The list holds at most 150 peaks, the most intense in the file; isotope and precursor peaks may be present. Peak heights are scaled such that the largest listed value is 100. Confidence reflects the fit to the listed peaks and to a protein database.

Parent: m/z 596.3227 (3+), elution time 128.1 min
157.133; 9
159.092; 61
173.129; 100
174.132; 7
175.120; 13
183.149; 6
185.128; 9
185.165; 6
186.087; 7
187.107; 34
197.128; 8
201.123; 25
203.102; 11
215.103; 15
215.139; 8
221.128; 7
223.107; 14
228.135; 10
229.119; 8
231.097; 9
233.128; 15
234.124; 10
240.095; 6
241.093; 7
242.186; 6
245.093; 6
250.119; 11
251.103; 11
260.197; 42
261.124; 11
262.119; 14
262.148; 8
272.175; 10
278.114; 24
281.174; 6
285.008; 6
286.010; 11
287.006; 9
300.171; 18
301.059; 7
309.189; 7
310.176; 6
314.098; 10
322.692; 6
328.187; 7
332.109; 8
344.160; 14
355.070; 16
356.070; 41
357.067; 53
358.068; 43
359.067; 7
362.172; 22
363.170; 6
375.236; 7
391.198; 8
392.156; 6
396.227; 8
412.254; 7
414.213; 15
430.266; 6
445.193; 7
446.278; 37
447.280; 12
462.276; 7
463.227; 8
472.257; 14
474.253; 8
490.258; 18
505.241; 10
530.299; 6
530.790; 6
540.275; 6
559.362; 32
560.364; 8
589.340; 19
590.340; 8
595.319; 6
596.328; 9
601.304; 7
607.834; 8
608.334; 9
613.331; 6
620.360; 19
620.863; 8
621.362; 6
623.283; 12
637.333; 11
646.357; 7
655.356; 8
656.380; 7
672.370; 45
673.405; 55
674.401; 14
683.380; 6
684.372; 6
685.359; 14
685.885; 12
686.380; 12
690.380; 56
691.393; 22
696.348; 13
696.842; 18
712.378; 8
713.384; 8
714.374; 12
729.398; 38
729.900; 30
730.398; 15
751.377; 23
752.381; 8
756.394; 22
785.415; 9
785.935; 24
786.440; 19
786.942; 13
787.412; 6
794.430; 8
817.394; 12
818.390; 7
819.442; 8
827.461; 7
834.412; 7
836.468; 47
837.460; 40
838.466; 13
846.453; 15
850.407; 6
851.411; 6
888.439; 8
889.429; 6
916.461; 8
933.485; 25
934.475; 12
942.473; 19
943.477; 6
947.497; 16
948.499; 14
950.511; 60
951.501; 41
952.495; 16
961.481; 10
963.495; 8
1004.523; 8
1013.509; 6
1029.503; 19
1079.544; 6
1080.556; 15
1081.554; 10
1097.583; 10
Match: SLKPYTFNYNLWLK 0.99
Modifications: none
Molecular formula: C88H127N19O21
Theoretical neutral mass: 1785.9454 Da
Mass error: +0.5 ppm
Share of listed intensity explained: 46%
Cleavages seen: 9 of 13
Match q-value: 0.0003
Protein match: Uncharacterized protein aq_2005 (aq_2005, O67808)
Species: Aquifex aeolicus
Neutral mass: 1785.946 Da
Order not shown by the fragments: S1-L2, K3-Y5, L13-K14
Fragment matches: 159.09 = Imm-W; 173.13 = a2; 174.13 = a2 M+1; 201.12 = b2; 228.14 = NL internal; 233.13 = PY-CO internal; 234.12 = FN-CO internal; 242.19 = y2-H2O; 250.12 = NY-CO internal; 260.20 = y2; 261.12 = PY internal; 262.12 = FN internal; 272.18 = LW-CO internal; 278.11 = NY internal; 300.17 = LW internal; 344.16 = PYT-H2O internal; 362.17 = PYT internal; 363.17 = TFN internal; 391.20 = YNL internal; 392.16 = NYN internal; 414.21 = NLW internal; 446.28 = y3; 447.28 = y3 M+1; 505.24 = NYNL internal; 559.36 = y4; 560.36 = y4 M+1; 589.34 = b5; 590.34 = b5 M+1; 596.33 = precursor^3+; 623.28 = PYTFN internal; 656.38 = y5-NH3; 672.37 = b6-H2O; 673.41 = y5; 690.38 = b6; 785.42 = y12-NH3^2+; 819.44 = b7-H2O; 836.47 = y6; 837.46 = b7; 838.47 = b7 M+1; 933.49 = b8-H2O; 934.48 = b8-NH3; 950.51 = y7; 951.50 = b8; 1080.56 = y8-NH3; 1081.55 = y8-NH3 M+1; 1097.58 = y8
Another precursor seems to contribute: YSWAFDLYK (2+), giving 251.10 = b2; 310.18 = y2; 685.36 = y5; 756.39 = y6; 942.47 = y7; 1029.50 = y8

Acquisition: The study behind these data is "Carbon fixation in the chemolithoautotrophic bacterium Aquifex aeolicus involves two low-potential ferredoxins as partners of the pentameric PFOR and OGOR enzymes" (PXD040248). The sample analysed here came from Aquifex aeolicus. Sample details: strain: VF5; material: cells; medium: SME mineral medium with H2/CO2 and thiosulfate; time: late exponential phase; extract: soluble fraction. The proteins were cleaved with trypsin. Setup: Q Exactive, HCD.